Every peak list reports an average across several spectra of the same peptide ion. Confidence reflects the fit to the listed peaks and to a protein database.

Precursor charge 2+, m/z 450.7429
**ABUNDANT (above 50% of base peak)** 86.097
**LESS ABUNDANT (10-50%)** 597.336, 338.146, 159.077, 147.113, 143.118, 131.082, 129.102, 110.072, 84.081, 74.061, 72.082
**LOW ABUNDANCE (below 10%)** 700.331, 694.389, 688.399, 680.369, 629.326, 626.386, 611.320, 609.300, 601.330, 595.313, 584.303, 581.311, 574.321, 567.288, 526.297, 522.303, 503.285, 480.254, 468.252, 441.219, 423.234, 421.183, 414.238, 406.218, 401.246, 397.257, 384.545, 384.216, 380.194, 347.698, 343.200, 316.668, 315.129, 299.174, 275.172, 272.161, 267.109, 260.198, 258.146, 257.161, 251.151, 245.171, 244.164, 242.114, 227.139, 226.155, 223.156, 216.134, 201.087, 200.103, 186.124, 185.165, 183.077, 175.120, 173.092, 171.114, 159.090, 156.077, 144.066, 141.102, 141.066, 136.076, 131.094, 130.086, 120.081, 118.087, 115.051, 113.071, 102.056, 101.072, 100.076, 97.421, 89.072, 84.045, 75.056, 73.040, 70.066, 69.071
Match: TGIAE[Dioxidation]HIK [near certain]
Modifications: dioxidation on E5; Chemical formula: C38H65N11O14; Theoretical neutral mass: 899.4712 Da; Explained intensity: 61%; From protein: 5-methyltetrahydropteroyltriglutamate--homocysteine methyltransferase (metE, P25665); Stretches of unproven order: T1-G2
Annotated peaks: y1 (147.113), y2 (260.198), y3 (397.257), y5 (629.326), b2 (159.077), b3 (272.161), b4 (343.200), y1-H2O (129.102), y1-NH3 (130.086), y5-H2O (611.320), b2-H2O (141.066), a1 (74.061), a2 (131.082), a3 (244.164), internal-GI-CO (143.118), internal-GI (171.114), internal-HI-CO (223.156), internal-HI (251.151), immonium K-NH3 (84.081), immonium L/I (86.097), immonium H (110.072), a3 13C (245.171)

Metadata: Material from Escherichia coli was analysed. Which fragmentation method? HCD.